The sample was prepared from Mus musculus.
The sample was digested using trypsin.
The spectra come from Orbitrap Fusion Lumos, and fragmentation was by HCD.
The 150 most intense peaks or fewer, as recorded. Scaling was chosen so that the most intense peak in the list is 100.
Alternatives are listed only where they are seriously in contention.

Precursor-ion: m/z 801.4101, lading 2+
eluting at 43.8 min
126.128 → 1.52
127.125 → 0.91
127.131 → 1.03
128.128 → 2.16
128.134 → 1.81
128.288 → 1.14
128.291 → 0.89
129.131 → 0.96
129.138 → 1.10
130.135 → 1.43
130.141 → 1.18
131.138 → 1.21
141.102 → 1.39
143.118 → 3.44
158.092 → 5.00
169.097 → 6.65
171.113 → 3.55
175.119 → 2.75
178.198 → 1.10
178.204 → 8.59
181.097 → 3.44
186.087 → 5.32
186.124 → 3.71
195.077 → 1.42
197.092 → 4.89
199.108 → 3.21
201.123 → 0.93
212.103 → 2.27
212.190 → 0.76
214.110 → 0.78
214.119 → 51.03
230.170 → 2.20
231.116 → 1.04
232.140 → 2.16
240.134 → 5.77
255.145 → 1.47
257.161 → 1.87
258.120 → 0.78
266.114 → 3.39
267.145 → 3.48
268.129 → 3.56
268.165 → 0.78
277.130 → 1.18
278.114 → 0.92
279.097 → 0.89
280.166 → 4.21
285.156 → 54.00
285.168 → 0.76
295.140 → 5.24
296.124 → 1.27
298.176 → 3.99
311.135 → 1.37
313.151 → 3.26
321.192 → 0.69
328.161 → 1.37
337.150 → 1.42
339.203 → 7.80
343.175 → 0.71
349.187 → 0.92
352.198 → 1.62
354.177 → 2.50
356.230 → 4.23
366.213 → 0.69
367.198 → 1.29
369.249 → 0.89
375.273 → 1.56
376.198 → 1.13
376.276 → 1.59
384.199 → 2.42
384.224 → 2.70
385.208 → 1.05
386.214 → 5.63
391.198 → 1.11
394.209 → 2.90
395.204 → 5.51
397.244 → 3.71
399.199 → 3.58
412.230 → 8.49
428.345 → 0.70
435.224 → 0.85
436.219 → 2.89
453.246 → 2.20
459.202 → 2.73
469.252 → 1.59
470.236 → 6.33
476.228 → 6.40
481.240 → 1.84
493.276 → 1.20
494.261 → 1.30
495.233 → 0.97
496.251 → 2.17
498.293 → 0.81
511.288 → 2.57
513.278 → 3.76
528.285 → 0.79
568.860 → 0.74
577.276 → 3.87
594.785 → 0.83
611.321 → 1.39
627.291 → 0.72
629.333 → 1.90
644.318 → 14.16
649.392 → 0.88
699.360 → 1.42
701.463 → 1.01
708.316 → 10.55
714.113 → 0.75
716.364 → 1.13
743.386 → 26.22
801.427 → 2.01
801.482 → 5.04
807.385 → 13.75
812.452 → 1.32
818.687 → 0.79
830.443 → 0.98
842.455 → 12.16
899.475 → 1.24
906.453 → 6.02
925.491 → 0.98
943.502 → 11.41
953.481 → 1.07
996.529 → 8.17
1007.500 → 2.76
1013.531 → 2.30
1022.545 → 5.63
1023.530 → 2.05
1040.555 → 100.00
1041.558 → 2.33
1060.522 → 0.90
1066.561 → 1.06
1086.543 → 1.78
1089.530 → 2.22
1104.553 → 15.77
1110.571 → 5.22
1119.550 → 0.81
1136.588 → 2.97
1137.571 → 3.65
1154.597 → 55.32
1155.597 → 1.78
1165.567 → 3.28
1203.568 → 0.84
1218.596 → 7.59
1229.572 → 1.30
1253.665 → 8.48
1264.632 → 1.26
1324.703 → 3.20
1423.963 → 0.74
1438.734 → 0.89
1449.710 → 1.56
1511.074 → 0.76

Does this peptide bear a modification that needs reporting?
Yes, the peptide bears oxidation on M13.

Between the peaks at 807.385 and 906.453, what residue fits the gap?
The distance between the peaks is 99.068, which fits the residue mass of valine (V), 99.068.

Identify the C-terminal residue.
Residue: arginine (R).

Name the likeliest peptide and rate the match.
VNAVNPTVVMTPM[+15.9949]GR
How sure: 0.95
Could also be: none close

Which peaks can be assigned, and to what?
reporter ion: 126.13
reporter ion: 127.13
reporter ion: 127.13
reporter ion: 128.13
reporter ion: 128.13
reporter ion: 129.13
reporter ion: 129.14
reporter ion: 130.14
reporter ion: 130.14
reporter ion: 131.14
y1-NH3: 158.09
y1: 175.12
a2: 186.12
b2-NH3: 197.09
b2: 214.12
y2: 232.14
a3: 257.16
b3-H2O: 267.15
b3-NH3: 268.13
int. PTV-H2O: 280.17
b3: 285.16
int. NPT-H2O: 295.14
int. PTV: 298.18
int. NPT: 313.15
a4: 356.23
b4-H2O: 366.21
b4-NH3: 367.20
b4: 384.22
int. PTVV: 397.24
int. NAVN: 399.20
y4-CH4SO: 412.23
y4-NH3: 459.20
y4: 476.23
b5-NH3: 481.24
y5-CH4SO: 513.28
int. PTVVM: 528.29
y5: 577.28
int. PTVVMT: 629.33
y6-CH4SO: 644.32
y6: 708.32
y7-CH4SO: 743.39
y7: 807.39
y8-CH4SO: 842.46
y8: 906.45
y9-CH4SO: 943.50
y9: 1007.50
y10-CH4SO: 1040.56
y10-CH4SO isotope: 1041.56
y10-H2O: 1086.54
y10: 1104.55
y11-CH4SO: 1154.60
y11-CH4SO isotope: 1155.60
y11: 1218.60
y12-CH4SO: 1253.67
y13-CH4SO: 1324.70

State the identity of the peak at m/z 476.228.
Identity of m/z 476.228: y4 - the last 4 residues (PMGR), charge 1+.

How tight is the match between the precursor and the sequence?
Error in ppm: -0.6 (calculated m/z 801.4105).